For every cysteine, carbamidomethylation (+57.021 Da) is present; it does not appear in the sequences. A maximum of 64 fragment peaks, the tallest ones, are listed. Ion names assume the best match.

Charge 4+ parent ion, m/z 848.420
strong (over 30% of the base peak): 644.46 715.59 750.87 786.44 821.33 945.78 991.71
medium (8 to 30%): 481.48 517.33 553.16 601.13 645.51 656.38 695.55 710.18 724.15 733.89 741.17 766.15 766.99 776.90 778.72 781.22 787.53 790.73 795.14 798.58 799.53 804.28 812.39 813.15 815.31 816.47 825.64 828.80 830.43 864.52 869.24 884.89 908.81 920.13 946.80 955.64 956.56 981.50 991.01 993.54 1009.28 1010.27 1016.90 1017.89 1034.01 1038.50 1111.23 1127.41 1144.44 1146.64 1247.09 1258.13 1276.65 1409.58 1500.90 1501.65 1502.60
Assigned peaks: -
Candidates: no confident match
Precursor neutral mass: 3389.651 Da

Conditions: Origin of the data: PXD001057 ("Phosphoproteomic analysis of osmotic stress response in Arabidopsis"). The biological source of the sample is Arabidopsis thaliana. Sample details: strain: Columbia-0; genotype: wild type; time: 10 d growth, 5 min treatment; medium: modified Murashige and Skoog liquid medium with 1% sucrose; extract: soluble fraction, phosphopeptides enriched by TiO2; fraction: SCX fraction 5. MS instrument: LTQ Orbitrap. Expect fragment mass errors of up to 0.5 m/z.